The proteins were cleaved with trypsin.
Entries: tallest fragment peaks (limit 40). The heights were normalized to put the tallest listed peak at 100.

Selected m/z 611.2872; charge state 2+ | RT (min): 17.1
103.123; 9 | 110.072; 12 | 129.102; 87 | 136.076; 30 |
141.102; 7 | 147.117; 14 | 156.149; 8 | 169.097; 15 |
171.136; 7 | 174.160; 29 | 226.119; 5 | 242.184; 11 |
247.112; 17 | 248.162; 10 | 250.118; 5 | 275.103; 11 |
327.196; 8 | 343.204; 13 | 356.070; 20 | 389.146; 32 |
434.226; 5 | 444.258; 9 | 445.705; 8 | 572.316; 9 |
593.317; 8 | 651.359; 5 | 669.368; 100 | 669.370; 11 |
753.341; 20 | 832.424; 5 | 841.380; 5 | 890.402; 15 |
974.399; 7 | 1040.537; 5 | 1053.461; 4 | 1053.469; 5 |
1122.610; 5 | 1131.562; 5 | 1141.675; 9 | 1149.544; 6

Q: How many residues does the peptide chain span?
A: 11 residues.

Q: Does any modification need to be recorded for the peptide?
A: No modifications to list.

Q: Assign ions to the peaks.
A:
y2 +TK 248.162
y4 +GE 434.226
y7 +GFD 753.341
y8 +H 890.402
y8++ 445.705
y9 +Y 1053.461
b2 +PA 169.097
b9 974.399
y1-H2O 129.102
a2 141.102
H immonium 110.072
Y immonium 136.076

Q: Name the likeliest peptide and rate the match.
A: {"PAYHGFDGETK": "90%"}

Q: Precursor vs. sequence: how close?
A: The mass error is +11.2 ppm, as the calculated m/z is 611.2804.

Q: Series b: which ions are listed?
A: b2 and b9.

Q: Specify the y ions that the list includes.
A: y2, y4, y7, y8 and y9.

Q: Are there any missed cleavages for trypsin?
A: No.